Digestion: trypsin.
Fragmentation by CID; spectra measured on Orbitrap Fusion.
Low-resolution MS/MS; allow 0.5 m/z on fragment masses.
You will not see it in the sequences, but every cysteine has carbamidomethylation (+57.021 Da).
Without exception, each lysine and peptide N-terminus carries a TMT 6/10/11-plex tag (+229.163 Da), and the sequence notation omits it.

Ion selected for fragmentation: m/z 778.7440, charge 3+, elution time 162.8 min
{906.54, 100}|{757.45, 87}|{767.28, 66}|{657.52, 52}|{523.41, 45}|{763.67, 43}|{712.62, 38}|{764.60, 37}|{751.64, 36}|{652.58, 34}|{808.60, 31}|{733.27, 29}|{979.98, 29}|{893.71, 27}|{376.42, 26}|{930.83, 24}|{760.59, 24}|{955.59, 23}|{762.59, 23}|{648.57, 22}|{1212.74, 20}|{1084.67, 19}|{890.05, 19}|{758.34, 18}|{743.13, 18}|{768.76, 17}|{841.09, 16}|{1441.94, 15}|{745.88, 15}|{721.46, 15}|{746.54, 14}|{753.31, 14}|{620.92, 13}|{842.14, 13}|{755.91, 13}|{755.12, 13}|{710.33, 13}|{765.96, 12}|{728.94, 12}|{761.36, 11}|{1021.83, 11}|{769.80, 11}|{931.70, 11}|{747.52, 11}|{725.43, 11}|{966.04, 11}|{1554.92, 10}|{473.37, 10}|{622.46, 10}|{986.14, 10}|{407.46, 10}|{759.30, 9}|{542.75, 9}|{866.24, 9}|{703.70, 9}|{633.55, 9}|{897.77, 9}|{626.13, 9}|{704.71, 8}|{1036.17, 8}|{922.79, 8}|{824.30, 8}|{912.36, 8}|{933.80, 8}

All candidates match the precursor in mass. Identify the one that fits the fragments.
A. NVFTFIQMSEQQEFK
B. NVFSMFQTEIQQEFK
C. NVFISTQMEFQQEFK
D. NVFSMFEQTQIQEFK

The answer is D, NVFSMFEQTQIQEFK. Matched b and y ions: 4 for A, 9 for B, 5 for C and 13 for D.

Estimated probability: 99%
Annotation: 376.42 is y1, 523.41 is y2, 626.13 is y8^2, 648.57 is b9-H2O^2, 652.58 is y3, 657.52 is b9^2, 712.62 is b10-H2O^2, 721.46 is b10^2, 762.59 is y4-H2O, 808.60 is b5, 893.71 is y5, 897.77 is b13-H2O^2, 906.54 is b13^2, 955.59 is b6, 979.98 is b14^2, 1021.83 is y6, 1084.67 is b7, 1212.74 is b8, 1441.94 is b10, 1554.92 is b11